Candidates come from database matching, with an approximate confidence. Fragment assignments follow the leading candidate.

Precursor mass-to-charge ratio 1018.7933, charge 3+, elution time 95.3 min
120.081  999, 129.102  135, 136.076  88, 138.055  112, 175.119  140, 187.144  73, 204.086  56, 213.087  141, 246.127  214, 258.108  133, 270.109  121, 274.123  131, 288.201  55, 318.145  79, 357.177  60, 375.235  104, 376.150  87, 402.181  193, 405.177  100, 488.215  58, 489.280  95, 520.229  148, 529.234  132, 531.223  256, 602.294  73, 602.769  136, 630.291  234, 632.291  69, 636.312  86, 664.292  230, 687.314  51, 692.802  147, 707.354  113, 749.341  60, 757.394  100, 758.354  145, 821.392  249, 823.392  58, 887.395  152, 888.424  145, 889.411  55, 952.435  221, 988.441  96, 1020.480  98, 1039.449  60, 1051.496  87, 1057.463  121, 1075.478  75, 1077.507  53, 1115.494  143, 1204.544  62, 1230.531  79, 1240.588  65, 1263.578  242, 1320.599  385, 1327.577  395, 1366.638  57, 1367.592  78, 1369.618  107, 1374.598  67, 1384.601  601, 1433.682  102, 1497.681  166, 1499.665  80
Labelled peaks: 175.119 -> y1 | 288.201 -> y2 | 375.235 -> y3 | 489.280 -> y4 | 636.312 -> y5 | 707.354 -> y6 | 821.392 -> y7 | 952.435 -> y8 | 1115.494 -> y9 | 1230.531 -> y10 | 1327.577 -> y11 | 664.292 -> y11++ | 1384.601 -> y12 | 692.802 -> y12++ | 1497.681 -> y13 | 749.341 -> y13++ | 274.123 -> b2 | 402.181 -> b3 | 531.223 -> b4 | 630.291 -> b5 | 687.314 -> b6 | 758.354 -> b7 | 887.395 -> b8 | 988.441 -> b9 | 1075.478 -> b10 | 757.394 -> y7-CH4SO | 1051.496 -> y9-CH4SO | 1263.578 -> y11-CH4SO | 632.291 -> y11-CH4SO++ | 1320.599 -> y12-CH4SO | 1433.682 -> y13-CH4SO | 1057.463 -> b10-H2O | 1204.544 -> b11-H2O | 246.127 -> a2 | 602.294 -> a5 | 213.087 -> int(PD) | 258.108 -> int(QE) | 270.109 -> int(GPD) | 357.177 -> int(QEV) | 376.150 -> int(PDY) | 120.081 -> imm F | 136.076 -> imm Y
Proposed peptide: C(cam)LQEVGAETSFSTFLGPDYMNAM(ox)NSLR (0.99)
Formula: C130H200N34O45S3
Mass error: +0.4 ppm
Bond coverage: 22 of 26
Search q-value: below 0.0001
Neutral mass: 3053.358 Da
Order not fixed by the main ion series: C1-L2, F11-F14

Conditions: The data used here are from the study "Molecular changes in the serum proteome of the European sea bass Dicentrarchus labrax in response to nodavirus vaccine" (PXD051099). Biological source: Dicentrarchus labrax. Sample conditions: material: blood serum. The digesting enzyme was trypsin. The data come from Orbitrap Exploris 480.